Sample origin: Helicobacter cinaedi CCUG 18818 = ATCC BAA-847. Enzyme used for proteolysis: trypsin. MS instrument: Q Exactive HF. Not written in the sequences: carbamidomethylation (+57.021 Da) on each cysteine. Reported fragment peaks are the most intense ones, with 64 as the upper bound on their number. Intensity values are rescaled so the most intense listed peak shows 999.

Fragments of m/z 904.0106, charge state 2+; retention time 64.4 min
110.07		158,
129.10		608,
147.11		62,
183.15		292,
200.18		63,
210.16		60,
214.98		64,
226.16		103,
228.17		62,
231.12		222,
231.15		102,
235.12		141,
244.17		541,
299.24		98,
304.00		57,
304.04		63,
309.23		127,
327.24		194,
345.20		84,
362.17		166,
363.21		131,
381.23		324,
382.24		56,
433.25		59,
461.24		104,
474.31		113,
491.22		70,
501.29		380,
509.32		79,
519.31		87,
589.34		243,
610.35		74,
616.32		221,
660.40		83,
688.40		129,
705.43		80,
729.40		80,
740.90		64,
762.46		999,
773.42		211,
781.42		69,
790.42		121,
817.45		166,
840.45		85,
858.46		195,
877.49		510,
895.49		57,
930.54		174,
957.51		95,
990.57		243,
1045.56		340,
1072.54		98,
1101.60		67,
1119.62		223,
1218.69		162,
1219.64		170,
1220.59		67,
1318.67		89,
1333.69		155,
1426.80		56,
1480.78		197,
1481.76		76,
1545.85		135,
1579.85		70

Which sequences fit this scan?
KVVFDVELN(deam)GPVKHPK
Confidence in the match: 99%

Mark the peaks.
110.07 -> immonium H; 129.10 -> y1-18; 147.11 -> y1; 200.18 -> a2; 210.16 -> b2-18; 226.16 -> y2-18; 228.17 -> b2; 235.12 -> HP internal; 244.17 -> y2; 299.24 -> a3; 309.23 -> b3-18; 327.24 -> b3; 362.17 -> VFD internal; 363.21 -> y3-18; 381.23 -> y3; 461.24 -> VVFD internal; 474.31 -> b4; 491.22 -> FDVE internal; 509.32 -> y4; 589.34 -> b5; 688.40 -> b6; 705.43 -> y6; 740.90 -> y13(2+); 762.46 -> y7; 773.42 -> b14-18(2+); 781.42 -> y14-18(2+); 790.42 -> y14(2+); 817.45 -> b7; 877.49 -> y8; 895.49 -> prec-17(2+); 930.54 -> b8; 990.57 -> y9; 1045.56 -> b9; 1101.60 -> y10-18; 1119.62 -> y10; 1218.69 -> y11; 1426.80 -> b13; 1480.78 -> y13; 1545.85 -> b14-18; 1579.85 -> y14

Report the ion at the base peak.
mz=762.46; ion=y7; description=the last 7 residues (GPVKHPK), charge 1+

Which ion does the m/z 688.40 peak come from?
m/z 688.40 = b6; the first 6 residues (KVVFDV), charge 1+.

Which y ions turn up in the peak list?
y1, y2, y3, y4, y6, y7, y8, y9, y10, y11, y13 and y14.